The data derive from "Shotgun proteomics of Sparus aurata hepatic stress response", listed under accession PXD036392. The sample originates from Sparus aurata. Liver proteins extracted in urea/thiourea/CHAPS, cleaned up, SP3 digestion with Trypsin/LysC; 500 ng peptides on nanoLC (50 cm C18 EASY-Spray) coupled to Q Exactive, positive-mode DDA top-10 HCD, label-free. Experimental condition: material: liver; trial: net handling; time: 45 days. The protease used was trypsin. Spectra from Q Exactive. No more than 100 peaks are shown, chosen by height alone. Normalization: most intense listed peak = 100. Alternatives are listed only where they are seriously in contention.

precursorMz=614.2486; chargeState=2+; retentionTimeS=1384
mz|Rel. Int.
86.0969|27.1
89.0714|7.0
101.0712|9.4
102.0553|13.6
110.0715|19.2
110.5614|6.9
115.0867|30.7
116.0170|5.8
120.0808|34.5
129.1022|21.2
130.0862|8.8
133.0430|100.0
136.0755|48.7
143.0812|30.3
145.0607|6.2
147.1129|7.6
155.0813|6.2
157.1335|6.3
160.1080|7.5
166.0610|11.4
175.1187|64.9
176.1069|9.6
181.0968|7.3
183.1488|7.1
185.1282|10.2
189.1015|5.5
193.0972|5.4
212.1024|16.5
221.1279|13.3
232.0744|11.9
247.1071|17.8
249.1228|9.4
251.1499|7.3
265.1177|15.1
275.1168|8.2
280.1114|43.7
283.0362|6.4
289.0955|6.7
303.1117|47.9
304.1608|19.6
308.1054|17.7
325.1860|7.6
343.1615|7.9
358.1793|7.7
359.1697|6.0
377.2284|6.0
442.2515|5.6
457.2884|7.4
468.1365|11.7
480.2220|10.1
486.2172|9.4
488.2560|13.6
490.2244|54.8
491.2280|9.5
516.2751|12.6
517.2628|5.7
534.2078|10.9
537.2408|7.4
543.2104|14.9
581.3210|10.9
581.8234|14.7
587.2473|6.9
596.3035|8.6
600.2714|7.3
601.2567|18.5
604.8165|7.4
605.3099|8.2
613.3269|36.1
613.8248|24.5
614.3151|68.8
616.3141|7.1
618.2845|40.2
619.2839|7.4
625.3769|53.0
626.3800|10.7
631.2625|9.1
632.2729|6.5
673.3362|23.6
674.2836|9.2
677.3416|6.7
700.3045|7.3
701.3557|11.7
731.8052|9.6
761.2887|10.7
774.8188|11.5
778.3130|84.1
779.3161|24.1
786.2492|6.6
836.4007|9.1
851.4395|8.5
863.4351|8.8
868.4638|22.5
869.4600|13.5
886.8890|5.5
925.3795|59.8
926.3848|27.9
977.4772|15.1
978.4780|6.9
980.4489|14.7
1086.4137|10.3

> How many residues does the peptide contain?
It has 10 residues.

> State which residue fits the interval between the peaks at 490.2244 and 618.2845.
A residue mass of 128.0586, that of glutamine (Q), matches the observed gap of 128.0601.

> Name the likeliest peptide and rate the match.
- AAC[+57.0215]FC[+57.0215]QGEER (prob. 99%)

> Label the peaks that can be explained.
imm. C(cam) at 133.0430, y6 at 778.3130, y1 at 175.1187, y7 at 925.3795, y4 at 490.2244, b3 at 303.1117, y5 at 618.2845, imm. F at 120.0808, a2 at 115.0867, b2 at 143.0812, y7+i at 926.3848, y6+i at 779.3161, y2 at 304.1608, y5-NH3 at 601.2567, y8²⁺ at 543.2104, imm. E at 102.0553, int(C[+57.0215]FC[+57.0215]) at 468.1365, y8-H2O²⁺ at 534.2078, y6-NH3 at 761.2887, y4+i at 491.2280, imm. Q at 101.0712, a3 at 275.1168, y5+i at 619.2839, y5-H2O at 600.2714

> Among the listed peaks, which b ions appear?
b2 and b3.

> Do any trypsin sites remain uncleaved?
No.